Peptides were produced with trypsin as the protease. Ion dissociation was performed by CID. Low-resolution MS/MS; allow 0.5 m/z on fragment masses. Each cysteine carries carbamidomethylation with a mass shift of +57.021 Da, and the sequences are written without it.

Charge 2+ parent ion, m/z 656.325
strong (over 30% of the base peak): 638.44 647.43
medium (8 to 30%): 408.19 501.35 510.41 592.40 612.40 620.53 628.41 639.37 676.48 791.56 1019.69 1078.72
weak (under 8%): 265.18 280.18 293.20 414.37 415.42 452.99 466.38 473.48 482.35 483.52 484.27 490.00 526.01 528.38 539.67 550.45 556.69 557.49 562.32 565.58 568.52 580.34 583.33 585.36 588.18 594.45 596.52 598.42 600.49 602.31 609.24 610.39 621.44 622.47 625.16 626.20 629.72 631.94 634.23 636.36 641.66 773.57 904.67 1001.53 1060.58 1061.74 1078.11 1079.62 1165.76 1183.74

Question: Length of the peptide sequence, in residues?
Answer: 11 amino acid residues.

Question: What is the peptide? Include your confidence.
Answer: YEDLDGKKESK - confident

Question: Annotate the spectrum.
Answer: 676.48 y6 | 791.56 y7 | 904.67 y8 | 1019.69 y9 | 510.41 y9++ | 293.20 b2 | 408.19 b3 | 636.36 b5 | 1078.72 b9 | 1165.76 b10 | 473.48 y4-H2O | 773.57 y7-H2O | 501.35 y9-H2O++ | 1060.58 b9-H2O | 265.18 a2 | 647.43 parent-H2O++ | 1079.62 b9 isotope